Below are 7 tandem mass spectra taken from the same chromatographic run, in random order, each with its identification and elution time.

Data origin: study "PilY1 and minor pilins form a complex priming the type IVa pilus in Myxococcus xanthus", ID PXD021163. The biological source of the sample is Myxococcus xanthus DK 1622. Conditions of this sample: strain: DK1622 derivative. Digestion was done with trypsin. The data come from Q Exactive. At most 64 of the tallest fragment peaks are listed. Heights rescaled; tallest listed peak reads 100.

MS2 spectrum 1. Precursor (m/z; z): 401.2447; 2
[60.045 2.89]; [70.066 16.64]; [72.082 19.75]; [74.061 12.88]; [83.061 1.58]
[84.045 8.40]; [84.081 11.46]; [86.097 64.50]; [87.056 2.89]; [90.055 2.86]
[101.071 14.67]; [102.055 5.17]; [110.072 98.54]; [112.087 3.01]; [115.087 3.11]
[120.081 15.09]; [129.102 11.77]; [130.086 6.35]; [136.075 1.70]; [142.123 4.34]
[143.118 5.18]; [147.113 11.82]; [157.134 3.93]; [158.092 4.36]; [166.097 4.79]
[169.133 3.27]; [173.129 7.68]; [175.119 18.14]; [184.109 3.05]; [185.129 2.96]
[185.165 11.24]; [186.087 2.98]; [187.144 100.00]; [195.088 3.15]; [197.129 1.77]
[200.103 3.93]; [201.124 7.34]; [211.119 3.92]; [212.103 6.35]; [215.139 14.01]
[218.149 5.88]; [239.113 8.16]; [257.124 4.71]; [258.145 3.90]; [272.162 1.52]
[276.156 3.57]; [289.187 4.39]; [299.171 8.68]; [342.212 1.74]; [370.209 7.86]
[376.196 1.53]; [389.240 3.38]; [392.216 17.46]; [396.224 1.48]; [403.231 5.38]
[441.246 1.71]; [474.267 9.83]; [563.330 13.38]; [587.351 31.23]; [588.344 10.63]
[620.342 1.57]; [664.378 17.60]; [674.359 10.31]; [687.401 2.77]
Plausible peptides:
#1 TILANAAK | 0.99
Identified fragments:
[60.045 2.89] [?]; [70.066 16.64] [?]; [72.082 19.75] [?]; [74.061 12.88] [a1+]; [83.061 1.58] [?]
[84.045 8.40] [?]; [84.081 11.46] [imm(K-NH3)]; [86.097 64.50] [imm(L/I)]; [87.056 2.89] [imm(N)]; [90.055 2.86] [?]
[101.071 14.67] [?]; [102.055 5.17] [?]; [110.072 98.54] [?]; [112.087 3.01] [?]; [115.087 3.11] [?]
[120.081 15.09] [?]; [129.102 11.77] [y1-H2O+]; [130.086 6.35] [y1-NH3+]; [136.075 1.70] [?]; [142.123 4.34] [?]
[143.118 5.18] [?]; [147.113 11.82] [y1+]; [157.134 3.93] [?]; [158.092 4.36] [?]; [166.097 4.79] [?]
[169.133 3.27] [?]; [173.129 7.68] [?]; [175.119 18.14] [?]; [184.109 3.05] [?]; [185.129 2.96] [?]
[185.165 11.24] [?]; [186.087 2.98] [?]; [187.144 100.00] [a2+]; [195.088 3.15] [?]; [197.129 1.77] [b2-H2O+]
[200.103 3.93] [?]; [201.124 7.34] [y2-NH3+]; [211.119 3.92] [?]; [212.103 6.35] [?]; [215.139 14.01] [b2+]
[218.149 5.88] [y2+]; [239.113 8.16] [?]; [257.124 4.71] [internal-ANA]; [258.145 3.90] [?]; [272.162 1.52] [y3-NH3+]
[276.156 3.57] [?]; [289.187 4.39] [y3+]; [299.171 8.68] [internal-LAN]; [342.212 1.74] [y7-NH3++]; [370.209 7.86] [internal-LANA]
[376.196 1.53] [?]; [389.240 3.38] [?]; [392.216 17.46] [?]; [396.224 1.48] [?]; [403.231 5.38] [y4+]
[441.246 1.71] [?]; [474.267 9.83] [y5+]; [563.330 13.38] [?]; [587.351 31.23] [y6+]; [588.344 10.63] [?]
[620.342 1.57] [?]; [664.378 17.60] [?]; [674.359 10.31] [?]; [687.401 2.77] [?]
tR = 14.0 min

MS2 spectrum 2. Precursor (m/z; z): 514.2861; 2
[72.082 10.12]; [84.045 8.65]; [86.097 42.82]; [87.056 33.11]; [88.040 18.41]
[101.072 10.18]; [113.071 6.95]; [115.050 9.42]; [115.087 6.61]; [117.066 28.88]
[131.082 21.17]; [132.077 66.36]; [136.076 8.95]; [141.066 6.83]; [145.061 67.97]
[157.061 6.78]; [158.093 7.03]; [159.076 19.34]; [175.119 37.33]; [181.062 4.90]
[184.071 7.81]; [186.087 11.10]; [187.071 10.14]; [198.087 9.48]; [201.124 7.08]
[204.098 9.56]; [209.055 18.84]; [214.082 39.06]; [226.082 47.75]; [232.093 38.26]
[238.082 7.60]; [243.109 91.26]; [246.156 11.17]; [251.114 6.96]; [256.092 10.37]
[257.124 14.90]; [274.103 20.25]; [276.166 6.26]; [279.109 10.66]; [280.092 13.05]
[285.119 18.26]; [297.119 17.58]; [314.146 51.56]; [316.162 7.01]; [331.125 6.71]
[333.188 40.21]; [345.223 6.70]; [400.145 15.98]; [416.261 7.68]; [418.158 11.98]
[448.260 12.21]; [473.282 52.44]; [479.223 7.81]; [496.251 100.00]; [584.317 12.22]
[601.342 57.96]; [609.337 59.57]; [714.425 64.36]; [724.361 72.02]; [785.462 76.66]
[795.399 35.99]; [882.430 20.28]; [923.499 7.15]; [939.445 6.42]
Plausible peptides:
#1 NQALQGAVAR | 0.99
Identified fragments:
[72.082 10.12] [imm(V)]; [84.045 8.65] [imm(Q-NH3)]; [86.097 42.82] [imm(L/I)]; [87.056 33.11] [a1+]; [88.040 18.41] [?]
[101.072 10.18] [imm(Q)]; [113.071 6.95] [?]; [115.050 9.42] [?]; [115.087 6.61] [?]; [117.066 28.88] [?]
[131.082 21.17] [?]; [132.077 66.36] [?]; [136.076 8.95] [?]; [141.066 6.83] [?]; [145.061 67.97] [?]
[157.061 6.78] [?]; [158.093 7.03] [y1-NH3+]; [159.076 19.34] [?]; [175.119 37.33] [y1+]; [181.062 4.90] [?]
[184.071 7.81] [?]; [186.087 11.10] [?]; [187.071 10.14] [?]; [198.087 9.48] [?]; [201.124 7.08] [?]
[204.098 9.56] [?]; [209.055 18.84] [?]; [214.082 39.06] [?]; [226.082 47.75] [b2-NH3+]; [232.093 38.26] [?]
[238.082 7.60] [?]; [243.109 91.26] [b2+]; [246.156 11.17] [y2+]; [251.114 6.96] [?]; [256.092 10.37] [?]
[257.124 14.90] [internal-QGA]; [274.103 20.25] [?]; [276.166 6.26] [?]; [279.109 10.66] [?]; [280.092 13.05] [?]
[285.119 18.26] [?]; [297.119 17.58] [b3-NH3+]; [314.146 51.56] [b3+]; [316.162 7.01] [?]; [331.125 6.71] [?]
[333.188 40.21] [?]; [345.223 6.70] [y3+]; [400.145 15.98] [?]; [416.261 7.68] [y4+]; [418.158 11.98] [?]
[448.260 12.21] [?]; [473.282 52.44] [y5+]; [479.223 7.81] [?]; [496.251 100.00] [?]; [584.317 12.22] [y6-NH3+]
[601.342 57.96] [y6+]; [609.337 59.57] [?]; [714.425 64.36] [y7+]; [724.361 72.02] [?]; [785.462 76.66] [y8+]
[795.399 35.99] [?]; [882.430 20.28] [?]; [923.499 7.15] [?]; [939.445 6.42] [?]
Likely co-fragmented peptide: SGSADIYGTR [z=2] - 145.061 (b2+) | 232.093 (b3+) | 276.166 (y2+) | 333.188 (y3+) | 418.158 (b5+) | 496.251 (y4+) | 609.337 (y5+) | 724.361 (y6+) | 795.399 (y7+) | 882.430 (y8+)
tR = 11.9 min

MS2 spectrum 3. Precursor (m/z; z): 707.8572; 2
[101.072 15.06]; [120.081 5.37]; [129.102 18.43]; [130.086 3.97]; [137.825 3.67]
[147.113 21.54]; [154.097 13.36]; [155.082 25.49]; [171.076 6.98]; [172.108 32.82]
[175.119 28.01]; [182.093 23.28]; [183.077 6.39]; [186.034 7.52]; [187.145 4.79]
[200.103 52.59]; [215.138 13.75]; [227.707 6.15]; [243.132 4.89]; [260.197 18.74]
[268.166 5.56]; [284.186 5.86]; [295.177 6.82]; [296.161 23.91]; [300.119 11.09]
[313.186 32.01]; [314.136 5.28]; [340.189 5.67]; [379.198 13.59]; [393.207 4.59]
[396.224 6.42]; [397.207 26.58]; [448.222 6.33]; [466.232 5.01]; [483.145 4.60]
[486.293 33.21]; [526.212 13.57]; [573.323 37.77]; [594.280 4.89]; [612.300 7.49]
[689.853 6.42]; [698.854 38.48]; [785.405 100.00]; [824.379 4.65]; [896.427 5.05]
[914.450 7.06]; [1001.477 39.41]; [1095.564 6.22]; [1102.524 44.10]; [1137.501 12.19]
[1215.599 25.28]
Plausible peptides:
#1 QALTSEPDSPEIK | 0.99
Identified fragments:
[101.072 15.06] [a1+]; [120.081 5.37] [?]; [129.102 18.43] [y1-H2O+]; [130.086 3.97] [y1-NH3+]; [137.825 3.67] [?]
[147.113 21.54] [y1+]; [154.097 13.36] [?]; [155.082 25.49] [?]; [171.076 6.98] [?]; [172.108 32.82] [a2+]
[175.119 28.01] [?]; [182.093 23.28] [b2-H2O+]; [183.077 6.39] [b2-NH3+]; [186.034 7.52] [?]; [187.145 4.79] [internal-LT-CO]
[200.103 52.59] [b2+]; [215.138 13.75] [internal-LT]; [227.707 6.15] [?]; [243.132 4.89] [internal-EI]; [260.197 18.74] [y2+]
[268.166 5.56] [?]; [284.186 5.86] [?]; [295.177 6.82] [b3-H2O+]; [296.161 23.91] [b3-NH3+]; [300.119 11.09] [internal-PDS]
[313.186 32.01] [b3+]; [314.136 5.28] [internal-SEP]; [340.189 5.67] [internal-PEI]; [379.198 13.59] [?]; [393.207 4.59] [y7++]
[396.224 6.42] [b4-H2O+]; [397.207 26.58] [b4-NH3+]; [448.222 6.33] [?]; [466.232 5.01] [?]; [483.145 4.60] [?]
[486.293 33.21] [y4+]; [526.212 13.57] [internal-PDSPE]; [573.323 37.77] [y5+]; [594.280 4.89] [?]; [612.300 7.49] [b6-H2O+]
[689.853 6.42] [?]; [698.854 38.48] [precursor-H2O++]; [785.405 100.00] [y7+]; [824.379 4.65] [b8-H2O+]; [896.427 5.05] [y8-H2O+]
[914.450 7.06] [y8+]; [1001.477 39.41] [y9+]; [1095.564 6.22] [?]; [1102.524 44.10] [y10+]; [1137.501 12.19] [b11-H2O+]
[1215.599 25.28] [y11+]
tR = 21.1 min

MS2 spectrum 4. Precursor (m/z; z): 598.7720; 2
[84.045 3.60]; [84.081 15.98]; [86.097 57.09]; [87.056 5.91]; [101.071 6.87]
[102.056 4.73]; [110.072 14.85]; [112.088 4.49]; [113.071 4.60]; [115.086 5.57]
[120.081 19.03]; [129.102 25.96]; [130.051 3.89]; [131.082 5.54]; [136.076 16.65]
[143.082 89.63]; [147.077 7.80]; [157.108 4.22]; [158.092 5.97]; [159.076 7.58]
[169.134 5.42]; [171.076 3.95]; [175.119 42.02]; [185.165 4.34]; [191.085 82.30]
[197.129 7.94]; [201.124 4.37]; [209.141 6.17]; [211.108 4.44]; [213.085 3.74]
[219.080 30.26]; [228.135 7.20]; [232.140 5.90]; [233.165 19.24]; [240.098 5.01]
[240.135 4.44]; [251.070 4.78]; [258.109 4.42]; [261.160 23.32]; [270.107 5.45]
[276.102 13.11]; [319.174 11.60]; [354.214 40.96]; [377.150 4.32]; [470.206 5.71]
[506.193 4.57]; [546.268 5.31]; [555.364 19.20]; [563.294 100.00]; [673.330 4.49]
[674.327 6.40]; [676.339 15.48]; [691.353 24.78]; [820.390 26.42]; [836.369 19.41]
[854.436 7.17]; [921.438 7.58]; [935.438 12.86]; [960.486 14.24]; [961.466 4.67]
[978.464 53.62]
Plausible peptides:
#1 SMGTEQPFSGR | 0.99
Identified fragments:
[84.045 3.60] [imm(E-H2O)]; [84.081 15.98] [?]; [86.097 57.09] [?]; [87.056 5.91] [?]; [101.071 6.87] [imm(Q)]
[102.056 4.73] [imm(E)]; [110.072 14.85] [?]; [112.088 4.49] [imm(R-NH3)]; [113.071 4.60] [?]; [115.086 5.57] [?]
[120.081 19.03] [imm(F)]; [129.102 25.96] [?]; [130.051 3.89] [?]; [131.082 5.54] [internal-GT-CO]; [136.076 16.65] [?]
[143.082 89.63] [?]; [147.077 7.80] [?]; [157.108 4.22] [y1-H2O+]; [158.092 5.97] [y1-NH3+]; [159.076 7.58] [internal-GT]
[169.134 5.42] [?]; [171.076 3.95] [?]; [175.119 42.02] [y1+]; [185.165 4.34] [?]; [191.085 82.30] [a2+]
[197.129 7.94] [?]; [201.124 4.37] [?]; [209.141 6.17] [?]; [211.108 4.44] [?]; [213.085 3.74] [?]
[219.080 30.26] [b2+]; [228.135 7.20] [?]; [232.140 5.90] [y2+]; [233.165 19.24] [?]; [240.098 5.01] [internal-EQ-H2O]
[240.135 4.44] [?]; [251.070 4.78] [?]; [258.109 4.42] [internal-EQ]; [261.160 23.32] [?]; [270.107 5.45] [?]
[276.102 13.11] [b3+]; [319.174 11.60] [y3+]; [354.214 40.96] [?]; [377.150 4.32] [b4+]; [470.206 5.71] [?]
[506.193 4.57] [b5+]; [546.268 5.31] [y5-NH3+]; [555.364 19.20] [?]; [563.294 100.00] [y5+]; [673.330 4.49] [?]
[674.327 6.40] [y6-NH3+]; [676.339 15.48] [?]; [691.353 24.78] [y6+]; [820.390 26.42] [y7+]; [836.369 19.41] [?]
[854.436 7.17] [?]; [921.438 7.58] [y8+]; [935.438 12.86] [?]; [960.486 14.24] [?]; [961.466 4.67] [?]
[978.464 53.62] [y9+]
tR = 18.8 min

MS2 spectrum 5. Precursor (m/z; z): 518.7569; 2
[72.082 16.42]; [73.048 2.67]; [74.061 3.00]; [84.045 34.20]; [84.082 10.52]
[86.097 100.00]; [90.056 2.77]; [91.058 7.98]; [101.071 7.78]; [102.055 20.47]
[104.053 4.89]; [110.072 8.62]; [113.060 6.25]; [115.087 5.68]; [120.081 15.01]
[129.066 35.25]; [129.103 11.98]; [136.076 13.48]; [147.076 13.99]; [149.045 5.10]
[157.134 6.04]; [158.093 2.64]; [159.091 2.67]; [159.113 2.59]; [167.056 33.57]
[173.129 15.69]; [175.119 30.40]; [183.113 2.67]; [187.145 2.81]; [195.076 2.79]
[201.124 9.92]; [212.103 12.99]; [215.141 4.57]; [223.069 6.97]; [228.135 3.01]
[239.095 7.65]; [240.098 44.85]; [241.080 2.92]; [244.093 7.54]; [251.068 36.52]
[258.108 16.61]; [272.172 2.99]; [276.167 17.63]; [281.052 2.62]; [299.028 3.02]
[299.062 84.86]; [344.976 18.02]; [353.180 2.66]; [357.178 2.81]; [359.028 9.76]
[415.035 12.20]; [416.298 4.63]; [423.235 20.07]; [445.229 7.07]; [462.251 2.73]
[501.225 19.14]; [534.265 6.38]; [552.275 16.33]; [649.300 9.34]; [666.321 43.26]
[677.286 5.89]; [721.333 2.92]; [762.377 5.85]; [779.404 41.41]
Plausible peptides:
#1 EQLNEFTR | 0.99
Identified fragments:
[72.082 16.42] [?]; [73.048 2.67] [?]; [74.061 3.00] [imm(T)]; [84.045 34.20] [imm(E-H2O)]; [84.082 10.52] [?]
[86.097 100.00] [imm(L/I)]; [90.056 2.77] [?]; [91.058 7.98] [?]; [101.071 7.78] [imm(Q)]; [102.055 20.47] [a1+]
[104.053 4.89] [?]; [110.072 8.62] [?]; [113.060 6.25] [?]; [115.087 5.68] [?]; [120.081 15.01] [imm(F)]
[129.066 35.25] [?]; [129.103 11.98] [?]; [136.076 13.48] [?]; [147.076 13.99] [?]; [149.045 5.10] [?]
[157.134 6.04] [?]; [158.093 2.64] [y1-NH3+]; [159.091 2.67] [?]; [159.113 2.59] [?]; [167.056 33.57] [?]
[173.129 15.69] [?]; [175.119 30.40] [y1+]; [183.113 2.67] [?]; [187.145 2.81] [?]; [195.076 2.79] [?]
[201.124 9.92] [?]; [212.103 12.99] [?]; [215.141 4.57] [?]; [223.069 6.97] [?]; [228.135 3.01] [internal-LN]
[239.095 7.65] [?]; [240.098 44.85] [b2-H2O+]; [241.080 2.92] [b2-NH3+]; [244.093 7.54] [internal-NE]; [251.068 36.52] [?]
[258.108 16.61] [b2+]; [272.172 2.99] [?]; [276.167 17.63] [y2+]; [281.052 2.62] [?]; [299.028 3.02] [?]
[299.062 84.86] [?]; [344.976 18.02] [?]; [353.180 2.66] [b3-H2O+]; [357.178 2.81] [internal-LNE]; [359.028 9.76] [?]
[415.035 12.20] [?]; [416.298 4.63] [?]; [423.235 20.07] [y3+]; [445.229 7.07] [y7-H2O++]; [462.251 2.73] [?]
[501.225 19.14] [?]; [534.265 6.38] [y4-H2O+]; [552.275 16.33] [y4+]; [649.300 9.34] [y5-NH3+]; [666.321 43.26] [y5+]
[677.286 5.89] [?]; [721.333 2.92] [?]; [762.377 5.85] [y6-NH3+]; [779.404 41.41] [y6+]
tR = 20.0 min

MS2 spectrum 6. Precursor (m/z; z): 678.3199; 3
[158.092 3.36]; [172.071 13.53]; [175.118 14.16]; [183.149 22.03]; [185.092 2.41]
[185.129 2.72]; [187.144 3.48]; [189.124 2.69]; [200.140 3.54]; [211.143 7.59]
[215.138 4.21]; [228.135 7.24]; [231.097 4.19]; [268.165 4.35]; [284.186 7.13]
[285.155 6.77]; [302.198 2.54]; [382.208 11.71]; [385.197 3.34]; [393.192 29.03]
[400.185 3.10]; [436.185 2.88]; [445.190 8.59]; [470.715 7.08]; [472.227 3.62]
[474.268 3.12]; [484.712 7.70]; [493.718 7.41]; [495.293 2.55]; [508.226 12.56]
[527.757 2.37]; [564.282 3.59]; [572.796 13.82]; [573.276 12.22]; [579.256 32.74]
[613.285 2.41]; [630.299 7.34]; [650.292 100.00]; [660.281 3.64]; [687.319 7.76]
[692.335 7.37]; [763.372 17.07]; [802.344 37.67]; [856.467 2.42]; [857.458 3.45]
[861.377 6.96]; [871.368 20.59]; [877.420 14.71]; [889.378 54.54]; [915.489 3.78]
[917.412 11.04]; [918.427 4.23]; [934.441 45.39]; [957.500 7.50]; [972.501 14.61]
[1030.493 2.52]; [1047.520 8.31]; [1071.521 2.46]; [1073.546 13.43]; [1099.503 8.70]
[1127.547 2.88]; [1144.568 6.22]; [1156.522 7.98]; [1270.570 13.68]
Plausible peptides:
#1 RNNSTGGDSPLGNIAADSMR | 0.99
Identified fragments:
[158.092 3.36] [y1-NH3+]; [172.071 13.53] [internal-GN]; [175.118 14.16] [y1+]; [183.149 22.03] [internal-PL-CO]; [185.092 2.41] [internal-SP]
[185.129 2.72] [internal-IA]; [187.144 3.48] [?]; [189.124 2.69] [?]; [200.140 3.54] [internal-NI-CO]; [211.143 7.59] [internal-PL]
[215.138 4.21] [?]; [228.135 7.24] [internal-NI]; [231.097 4.19] [?]; [268.165 4.35] [internal-PLG]; [284.186 7.13] [?]
[285.155 6.77] [internal-LGN]; [302.198 2.54] [?]; [382.208 11.71] [internal-PLGN]; [385.197 3.34] [b3+]; [393.192 29.03] [y3+]
[400.185 3.10] [?]; [436.185 2.88] [b9-H2O++]; [445.190 8.59] [b9++]; [470.715 7.08] [?]; [472.227 3.62] [b4+]
[474.268 3.12] [?]; [484.712 7.70] [b10-H2O++]; [493.718 7.41] [b10++]; [495.293 2.55] [internal-PLGNI]; [508.226 12.56] [y4+]
[527.757 2.37] [?]; [564.282 3.59] [y11-NH3++]; [572.796 13.82] [y11++]; [573.276 12.22] [b5+]; [579.256 32.74] [y5+]
[613.285 2.41] [?]; [630.299 7.34] [b6+]; [650.292 100.00] [y6+]; [660.281 3.64] [?]; [687.319 7.76] [b7+]
[692.335 7.37] [b14++]; [763.372 17.07] [y7+]; [802.344 37.67] [b8+]; [856.467 2.42] [?]; [857.458 3.45] [?]
[861.377 6.96] [a9+]; [871.368 20.59] [b9-H2O+]; [877.420 14.71] [y8+]; [889.378 54.54] [b9+]; [915.489 3.78] [?]
[917.412 11.04] [y9-NH3+]; [918.427 4.23] [?]; [934.441 45.39] [y9+]; [957.500 7.50] [?]; [972.501 14.61] [?]
[1030.493 2.52] [y10-NH3+]; [1047.520 8.31] [y10+]; [1071.521 2.46] [a11+]; [1073.546 13.43] [?]; [1099.503 8.70] [b11+]
[1127.547 2.88] [y11-NH3+]; [1144.568 6.22] [y11+]; [1156.522 7.98] [b12+]; [1270.570 13.68] [b13+]
tR = 31.9 min

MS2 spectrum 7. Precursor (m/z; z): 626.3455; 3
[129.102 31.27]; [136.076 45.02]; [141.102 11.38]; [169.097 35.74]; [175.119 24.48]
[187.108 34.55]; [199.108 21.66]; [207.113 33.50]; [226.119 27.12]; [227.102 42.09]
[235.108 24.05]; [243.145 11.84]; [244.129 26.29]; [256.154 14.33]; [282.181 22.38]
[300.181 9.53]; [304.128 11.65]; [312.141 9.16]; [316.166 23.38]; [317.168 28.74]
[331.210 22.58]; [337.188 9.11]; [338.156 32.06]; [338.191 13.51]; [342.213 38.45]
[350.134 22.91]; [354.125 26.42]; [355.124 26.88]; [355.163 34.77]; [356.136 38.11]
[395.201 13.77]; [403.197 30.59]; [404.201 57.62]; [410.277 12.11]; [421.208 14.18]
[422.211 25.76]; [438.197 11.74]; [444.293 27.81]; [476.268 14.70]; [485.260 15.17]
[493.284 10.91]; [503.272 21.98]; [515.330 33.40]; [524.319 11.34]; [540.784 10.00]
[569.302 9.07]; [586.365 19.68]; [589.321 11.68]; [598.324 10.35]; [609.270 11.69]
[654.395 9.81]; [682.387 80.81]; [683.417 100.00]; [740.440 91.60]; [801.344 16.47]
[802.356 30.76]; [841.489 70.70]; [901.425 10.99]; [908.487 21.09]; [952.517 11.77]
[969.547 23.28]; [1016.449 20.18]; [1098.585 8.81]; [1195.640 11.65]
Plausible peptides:
#1 ASNKPALPEQTGPAALGVR | 0.99
Identified fragments:
[129.102 31.27] [?]; [136.076 45.02] [?]; [141.102 11.38] [?]; [169.097 35.74] [?]; [175.119 24.48] [y1+]
[187.108 34.55] [?]; [199.108 21.66] [?]; [207.113 33.50] [?]; [226.119 27.12] [internal-GPA]; [227.102 42.09] [?]
[235.108 24.05] [?]; [243.145 11.84] [?]; [244.129 26.29] [?]; [256.154 14.33] [?]; [282.181 22.38] [internal-PAL]
[300.181 9.53] [?]; [304.128 11.65] [?]; [312.141 9.16] [?]; [316.166 23.38] [?]; [317.168 28.74] [?]
[331.210 22.58] [y3+]; [337.188 9.11] [?]; [338.156 32.06] [?]; [338.191 13.51] [?]; [342.213 38.45] [y7++]
[350.134 22.91] [?]; [354.125 26.42] [?]; [355.124 26.88] [?]; [355.163 34.77] [internal-PEQ]; [356.136 38.11] [?]
[395.201 13.77] [?]; [403.197 30.59] [?]; [404.201 57.62] [?]; [410.277 12.11] [internal-KPAL]; [421.208 14.18] [?]
[422.211 25.76] [?]; [438.197 11.74] [?]; [444.293 27.81] [y4+]; [476.268 14.70] [y10-H2O++]; [485.260 15.17] [?]
[493.284 10.91] [?]; [503.272 21.98] [?]; [515.330 33.40] [y5+]; [524.319 11.34] [?]; [540.784 10.00] [?]
[569.302 9.07] [b6+]; [586.365 19.68] [y6+]; [589.321 11.68] [y12-H2O++]; [598.324 10.35] [y12++]; [609.270 11.69] [?]
[654.395 9.81] [a7+]; [682.387 80.81] [b7+]; [683.417 100.00] [y7+]; [740.440 91.60] [y8+]; [801.344 16.47] [?]
[802.356 30.76] [?]; [841.489 70.70] [y9+]; [901.425 10.99] [?]; [908.487 21.09] [b9+]; [952.517 11.77] [y10-NH3+]
[969.547 23.28] [y10+]; [1016.449 20.18] [?]; [1098.585 8.81] [y11+]; [1195.640 11.65] [y12+]
tR = 28.9 min